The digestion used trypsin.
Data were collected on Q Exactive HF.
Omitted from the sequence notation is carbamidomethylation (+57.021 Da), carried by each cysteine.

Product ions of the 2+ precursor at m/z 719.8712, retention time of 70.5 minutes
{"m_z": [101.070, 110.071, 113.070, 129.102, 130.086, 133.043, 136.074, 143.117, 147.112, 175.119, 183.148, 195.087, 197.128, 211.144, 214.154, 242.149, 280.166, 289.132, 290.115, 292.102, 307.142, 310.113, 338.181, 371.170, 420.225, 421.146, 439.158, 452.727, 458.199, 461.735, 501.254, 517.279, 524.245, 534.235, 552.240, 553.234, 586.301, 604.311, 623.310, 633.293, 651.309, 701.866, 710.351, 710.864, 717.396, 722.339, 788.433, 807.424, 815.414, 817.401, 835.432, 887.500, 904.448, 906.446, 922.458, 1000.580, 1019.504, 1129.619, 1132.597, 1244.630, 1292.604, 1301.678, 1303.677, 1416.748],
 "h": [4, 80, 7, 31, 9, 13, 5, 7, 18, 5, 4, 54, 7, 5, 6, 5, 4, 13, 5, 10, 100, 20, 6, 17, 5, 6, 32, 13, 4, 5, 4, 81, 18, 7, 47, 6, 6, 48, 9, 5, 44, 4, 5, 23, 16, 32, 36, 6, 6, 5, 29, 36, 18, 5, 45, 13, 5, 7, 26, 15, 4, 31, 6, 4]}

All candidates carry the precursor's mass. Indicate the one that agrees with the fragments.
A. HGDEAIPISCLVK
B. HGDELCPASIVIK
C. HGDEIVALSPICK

Candidate C. Matched ions (b and y): 7 for A, 9 for B and 22 for C.

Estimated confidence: 0.99
Peak labels:
* 110.071 = imm(H)
* 129.102 = y1-H2O
* 130.086 = y1-NH3
* 133.043 = imm(C(cam))
* 147.112 = y1
* 183.148 = internal PI-CO
* 195.087 = b2
* 211.144 = internal PI
* 289.132 = y2-H2O
* 290.115 = y2-NH3
* 292.102 = b3-H2O
* 307.142 = y2
* 310.113 = b3
* 420.225 = y3
* 421.146 = b4-H2O
* 439.158 = b4
* 452.727 = b9-H2O^2+
* 461.735 = b9^2+
* 501.254 = b10-H2O^2+
* 517.279 = y4
* 524.245 = a5
* 534.235 = b5-H2O
* 552.240 = b5
* 586.301 = y5-H2O
* 604.311 = y5
* 623.310 = a6
* 633.293 = b6-H2O
* 651.309 = b6
* 710.864 = parent-H2O^2+
* 717.396 = y6
* 722.339 = b7
* 788.433 = y7
* 835.432 = b8
* 887.500 = y8
* 904.448 = b9-H2O
* 922.458 = b9
* 1000.580 = y9
* 1019.504 = b10
* 1129.619 = y10
* 1132.597 = b11
* 1301.678 = y12